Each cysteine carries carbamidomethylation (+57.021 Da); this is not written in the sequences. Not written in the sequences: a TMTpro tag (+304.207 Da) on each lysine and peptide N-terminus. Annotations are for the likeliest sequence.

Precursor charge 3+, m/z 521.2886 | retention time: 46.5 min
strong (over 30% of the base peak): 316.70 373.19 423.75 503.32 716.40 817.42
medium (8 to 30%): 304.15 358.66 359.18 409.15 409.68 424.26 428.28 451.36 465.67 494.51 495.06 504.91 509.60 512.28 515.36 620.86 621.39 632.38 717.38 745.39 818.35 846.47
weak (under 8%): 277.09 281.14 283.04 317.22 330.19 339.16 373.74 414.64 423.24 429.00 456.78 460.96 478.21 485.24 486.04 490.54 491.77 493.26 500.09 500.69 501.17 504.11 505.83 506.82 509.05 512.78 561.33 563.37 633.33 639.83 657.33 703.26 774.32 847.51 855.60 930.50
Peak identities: y2 +ER (304.15), y6 (716.40), y6^2 (358.66), y7 +T (817.42), y7^2 (409.15), y8 +I (930.50), y8^2 (465.67), b2 +QQ (561.33), b3 +A (632.38), b3^2 (316.70), b4 +I (745.39), b4^2 (373.19), b5 +T (846.47), b5^2 (423.75), b9-H2O^2 (620.86), precursor-H2O^3 (515.36), b3 13C (633.33), y6 13C (717.38), y7 13C (818.35), b5 13C (847.51)
Suggested sequence: QQAITPTVDER (confidence 99%)
Modifications: only the fixed ones | Monoisotopic mass: 1560.8432 Da | Mass error: +0.5 ppm | Cleavages seen: 5 of 10 | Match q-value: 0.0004 | Observed mass: 1560.844 Da

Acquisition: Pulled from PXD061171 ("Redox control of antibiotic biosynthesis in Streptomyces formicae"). The biological material was derived from Streptomyces formicae. The peptides result from digestion with trypsin. Spectra from Orbitrap Eclipse, fragmentation method CID. Expect fragment mass errors of up to 0.5 m/z.